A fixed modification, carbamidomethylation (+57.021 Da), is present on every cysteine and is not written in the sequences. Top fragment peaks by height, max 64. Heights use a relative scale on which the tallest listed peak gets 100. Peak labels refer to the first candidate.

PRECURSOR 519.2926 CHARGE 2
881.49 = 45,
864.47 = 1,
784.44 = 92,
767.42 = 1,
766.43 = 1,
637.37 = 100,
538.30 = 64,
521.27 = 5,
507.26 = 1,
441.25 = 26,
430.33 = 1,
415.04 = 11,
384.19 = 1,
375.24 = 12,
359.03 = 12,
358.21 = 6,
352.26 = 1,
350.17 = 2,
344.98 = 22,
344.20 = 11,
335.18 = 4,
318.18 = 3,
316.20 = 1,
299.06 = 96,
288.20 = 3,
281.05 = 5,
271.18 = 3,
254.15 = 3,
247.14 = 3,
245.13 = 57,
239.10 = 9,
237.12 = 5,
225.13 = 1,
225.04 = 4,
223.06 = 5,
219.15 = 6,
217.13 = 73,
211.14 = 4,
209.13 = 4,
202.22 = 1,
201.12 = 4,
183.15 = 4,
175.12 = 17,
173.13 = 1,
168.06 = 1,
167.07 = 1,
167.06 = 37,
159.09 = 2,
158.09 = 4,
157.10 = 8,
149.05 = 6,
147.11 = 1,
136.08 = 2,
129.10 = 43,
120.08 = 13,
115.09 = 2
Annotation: 175.12 (y(1)), 288.20 (y(2)), 375.24 (y(3)), 538.30 (y(4)), 637.37 (y(5)), 784.44 (y(6)), 881.49 (y(7)), 441.25 (y(7)^2), 157.10 (b(1)), 254.15 (b(2)), 158.09 (y(1)-17), 271.18 (y(2)-17), 358.21 (y(3)-17), 521.27 (y(4)-17), 766.43 (y(6)-18), 767.42 (y(6)-17), 864.47 (y(7)-17), 129.10 (a(1)), 173.13 (int(SL-28)), 201.12 (int(SL)), 217.13 (int(PF-28)), 219.15 (int(FV-28)), 245.13 (int(PF)), 247.14 (int(FV)), 344.20 (int(PFV)), 350.17 (int(VYS)), 507.26 (int(PFVY)), 120.08 (immonium F), 136.08 (immonium Y)
Peptide candidates:
* (+43.01)-IPFVYSLR 99%
Chemical formula: C50H76N12O12 | Theoretical neutral mass: 1036.5706 Da | Backbone bonds with an ion: 7 of 7 | Protein match: UDP-glucuronosyltransferase 2B4 (UGT2B4, P06133) | Taxon: Homo sapiens | Observed mass: 1036.571 Da

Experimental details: The sample originates from Homo sapiens. Experimental condition: material: liver tissue; method: LC-MS/MS, Q Exactive HF. Protease: trypsin. Fragmentation by HCD.